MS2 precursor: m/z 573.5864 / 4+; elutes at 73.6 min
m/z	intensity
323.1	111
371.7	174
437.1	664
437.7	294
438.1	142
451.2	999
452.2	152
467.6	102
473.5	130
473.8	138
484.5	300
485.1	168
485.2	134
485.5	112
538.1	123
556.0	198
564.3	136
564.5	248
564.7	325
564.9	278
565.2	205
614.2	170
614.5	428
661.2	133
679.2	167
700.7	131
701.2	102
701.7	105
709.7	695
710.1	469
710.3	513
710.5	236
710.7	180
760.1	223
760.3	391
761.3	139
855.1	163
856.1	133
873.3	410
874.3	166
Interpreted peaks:
mz,ion
451.2,y1
564.3,y2
679.2,y3
709.7,y10^2
760.3,b5
873.3,b6
661.2,y9^2 or y3-H2O
452.2,y1+i
761.3,b5+i
874.3,b6+i
Best candidate: [+304.2071]-VLVSGLPPSGSWQDLK[+304.2071]
How sure: strong, 90%
Other possibilities: none
Modified residues: a TMTpro tag on the N-terminus and a TMTpro tag on K16
Elemental formula: C93[13C]14H173N21[15N]4O29
Calculated monoisotopic mass: 2290.3182 Da
Precursor mass error: -0.7 ppm
Intensity explained: 34%
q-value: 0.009
Source protein: Serine/arginine-rich splicing factor 9 (SRSF9, Q13242)
Organism: Homo sapiens
Precursor neutral mass: 2290.316 Da
Order not fixed by the main ion series: V1-G5, P7-Q13

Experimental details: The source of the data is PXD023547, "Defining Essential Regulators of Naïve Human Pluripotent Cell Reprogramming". The sample comes from Homo sapiens. Recorded for this sample: material: pluripotent stem cell chromatin; extract: anti-PCGF3+5 chromatin immunoprecipitation (RIME). The protease here was trypsin. Instrument used: Orbitrap Fusion Lumos. Fragmentation used: CID. Fragments were measured at unit resolution, so match them within 0.5 m/z.